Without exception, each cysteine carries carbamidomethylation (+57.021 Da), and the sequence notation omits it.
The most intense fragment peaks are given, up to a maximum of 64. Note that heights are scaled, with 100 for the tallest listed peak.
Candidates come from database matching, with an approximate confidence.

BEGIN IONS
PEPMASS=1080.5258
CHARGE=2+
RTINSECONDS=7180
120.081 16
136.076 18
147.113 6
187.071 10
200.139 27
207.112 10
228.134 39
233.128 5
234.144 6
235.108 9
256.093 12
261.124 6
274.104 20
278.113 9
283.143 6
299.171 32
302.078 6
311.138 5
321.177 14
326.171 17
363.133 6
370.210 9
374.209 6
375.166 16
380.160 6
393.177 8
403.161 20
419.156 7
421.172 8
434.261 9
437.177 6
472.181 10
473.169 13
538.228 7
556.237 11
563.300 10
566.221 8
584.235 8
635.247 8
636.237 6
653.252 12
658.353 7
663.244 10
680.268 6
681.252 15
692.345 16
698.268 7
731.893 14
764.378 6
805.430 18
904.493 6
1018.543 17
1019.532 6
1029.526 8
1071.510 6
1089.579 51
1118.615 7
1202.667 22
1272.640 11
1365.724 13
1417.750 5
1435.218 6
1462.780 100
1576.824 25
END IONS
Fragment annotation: 120.08 imm. F, 136.08 imm. Y, 147.11 y1, 187.07 b2, 207.11 int(SF-CO), 233.13 int(PY-CO), 234.14 y2, 235.11 int(SF), 256.09 b3-H2O, 261.12 int(PY), 274.10 b3, 278.11 int(YN), 283.14 int(FY-CO), 299.17 int(IAN), 311.14 int(FY), 321.18 y3, 374.21 int(PYI), 375.17 int(YNP), 393.18 a4, 403.16 b4-H2O, 421.17 b4, 434.26 y4, 538.23 int(YNPY), 556.24 a5, 563.30 y5, 566.22 b5-H2O, 584.24 b5, 658.35 int(PYIANV), 680.27 b6-H2O, 681.25 b6-NH3, 692.35 y6, 731.89 y13²⁺, 805.43 y7, 904.49 y8, 1018.54 y9, 1089.58 y10, 1202.67 y11, 1365.72 y12, 1462.78 y13, 1576.82 y14
Top hit: GESFYNPYIANVIEELSSK (confidence 0.99)
Modifications: none; Chemical formula: C98H146N22O33; Intensity explained: 71%; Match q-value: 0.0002; Neutral mass: 2159.037 Da; Order not shown by the fragments: G1-E2

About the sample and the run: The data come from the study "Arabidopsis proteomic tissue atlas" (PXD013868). The sample was prepared from Arabidopsis thaliana. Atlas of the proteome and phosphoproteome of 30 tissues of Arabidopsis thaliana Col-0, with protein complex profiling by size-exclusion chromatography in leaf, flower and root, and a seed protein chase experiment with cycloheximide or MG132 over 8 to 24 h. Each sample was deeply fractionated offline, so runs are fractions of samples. The sample: strain: Columbia-0; genotype: wild type. For digestion, trypsin was used. Mass spectrometer: Q Exactive HF. Fragmentation method: HCD.